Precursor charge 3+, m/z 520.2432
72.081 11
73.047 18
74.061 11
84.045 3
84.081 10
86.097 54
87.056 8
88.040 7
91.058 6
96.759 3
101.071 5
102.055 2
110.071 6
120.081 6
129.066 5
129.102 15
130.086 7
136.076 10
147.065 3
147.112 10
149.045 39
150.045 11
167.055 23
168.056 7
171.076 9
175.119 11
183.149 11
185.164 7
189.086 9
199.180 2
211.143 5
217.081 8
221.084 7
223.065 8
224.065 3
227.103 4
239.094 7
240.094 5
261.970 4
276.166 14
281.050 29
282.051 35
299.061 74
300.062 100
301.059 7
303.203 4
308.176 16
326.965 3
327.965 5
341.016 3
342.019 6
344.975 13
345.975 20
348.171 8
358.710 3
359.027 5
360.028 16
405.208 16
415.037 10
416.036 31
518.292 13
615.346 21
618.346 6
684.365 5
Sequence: LPEC(cam)TNDNPIETR
Reliability: 99%
Modifications: carbamidomethylation on C4
Calculated monoisotopic mass: 1557.7093 Da
Mass error: -1.0 ppm
Source protein: Sodium/potassium-transporting ATPase subunit alpha (TRIADDRAFT_63163, B3RIH3)
Measured neutral mass: 1557.708 Da
Peak annotations: 74.061 T immonium | 84.045 E-H2O immonium | 86.097 L/I immonium | 87.056 N immonium | 88.040 D immonium | 102.055 E immonium | 175.119 y1 | 183.149 a2 | 211.143 b2 | 276.166 y2 | 308.176 y5++ | 405.208 y3 | 518.292 y4 | 615.346 y5

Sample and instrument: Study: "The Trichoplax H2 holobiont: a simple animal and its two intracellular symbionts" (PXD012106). The sample is from Trichoplax sp. H2. Experimental condition: material: whole animals. Enzyme: trypsin. Spectra from Q Exactive, fragmentation method HCD.